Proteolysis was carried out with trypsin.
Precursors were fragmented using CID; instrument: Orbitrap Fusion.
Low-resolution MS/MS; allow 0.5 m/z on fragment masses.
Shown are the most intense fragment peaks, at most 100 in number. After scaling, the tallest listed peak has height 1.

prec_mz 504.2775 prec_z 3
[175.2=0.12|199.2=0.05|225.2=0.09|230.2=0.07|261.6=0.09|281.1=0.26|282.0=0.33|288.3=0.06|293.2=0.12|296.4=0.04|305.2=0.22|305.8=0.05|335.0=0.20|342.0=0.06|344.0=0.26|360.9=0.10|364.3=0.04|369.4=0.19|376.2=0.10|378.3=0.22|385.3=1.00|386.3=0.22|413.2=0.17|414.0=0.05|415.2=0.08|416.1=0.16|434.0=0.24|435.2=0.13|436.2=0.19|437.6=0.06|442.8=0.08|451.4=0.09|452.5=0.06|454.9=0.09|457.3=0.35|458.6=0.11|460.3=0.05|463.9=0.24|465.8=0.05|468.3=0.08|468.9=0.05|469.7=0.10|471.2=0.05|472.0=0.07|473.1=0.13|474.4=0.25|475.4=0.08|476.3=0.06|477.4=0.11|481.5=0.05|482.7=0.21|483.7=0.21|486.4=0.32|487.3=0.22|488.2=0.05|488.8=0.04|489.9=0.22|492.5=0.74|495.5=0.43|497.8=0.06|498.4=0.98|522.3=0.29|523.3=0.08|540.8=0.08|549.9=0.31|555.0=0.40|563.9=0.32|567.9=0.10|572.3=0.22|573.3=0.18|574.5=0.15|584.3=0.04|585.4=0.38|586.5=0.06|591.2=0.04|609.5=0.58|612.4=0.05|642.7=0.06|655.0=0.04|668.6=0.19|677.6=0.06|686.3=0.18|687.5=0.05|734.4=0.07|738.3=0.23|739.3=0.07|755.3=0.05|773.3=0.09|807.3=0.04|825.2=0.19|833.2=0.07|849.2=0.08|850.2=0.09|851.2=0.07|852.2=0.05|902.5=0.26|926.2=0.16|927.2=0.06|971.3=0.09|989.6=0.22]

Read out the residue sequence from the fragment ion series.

From precursor m/z 504.2775 and charge 3+, the neutral mass comes to 1509.811 Da.

y series read C-terminus first; origin at water plus a proton (19.018):
y1 175.2: +156.2 = R
y2 288.3: +113.1 = L/I
y3 385.3: +97.0 = P
y4 522.3: +137.0 = H
y5 609.5: +87.2 = S
Between the last y ion and the whole peptide (MH+): 901.3 = a stretch of undetermined residues

From a start of one proton (1.007), the b ions read from the N-terminal end:
b2 457.3: +456.3 = maybe A + R, or L/I + N, or Q + V, after taking off the terminal +229.16; order not shown
b3 585.4: +128.1 = Q
b4 686.3: +100.9 = T
b6 902.5: +216.2 = maybe D + T, or E + S; order not shown
b7 989.6: +87.1 = S

From these steps alone: (456.3 Da)QT(216.2 Da)SHPLR. Leu and Ile weigh the same, so both are written L.

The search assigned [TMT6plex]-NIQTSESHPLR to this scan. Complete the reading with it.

Gap 456.3 -> [TMT6plex]-NI (456.290)
Gap 216.2 -> SE (216.075)
The whole peptide comes to 1509.810 Da, against 1509.811 measured.

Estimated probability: 99%
Annotated peaks: 175.2 y1, 288.3 y2, 385.3 y3, 522.3 y4, 261.6 y4 2+, 609.5 y5, 305.2 y5 2+, 413.2 y7 2+, 463.9 y8 2+, 584.3 y10 2+, 457.3 b2, 585.4 b3, 686.3 b4, 902.5 b6, 989.6 b7, 495.5 b7 2+, 563.9 b8 2+, 612.4 b9 2+, 378.3 b5-H2O 2+, 442.8 b6-H2O 2+, 486.4 b7-H2O 2+, 555.0 b8-H2O 2+, 498.4 parent-H2O 3+, 386.3 y3 iso1, 523.3 y4 iso1, 586.5 b3 iso1, 687.5 b4 iso1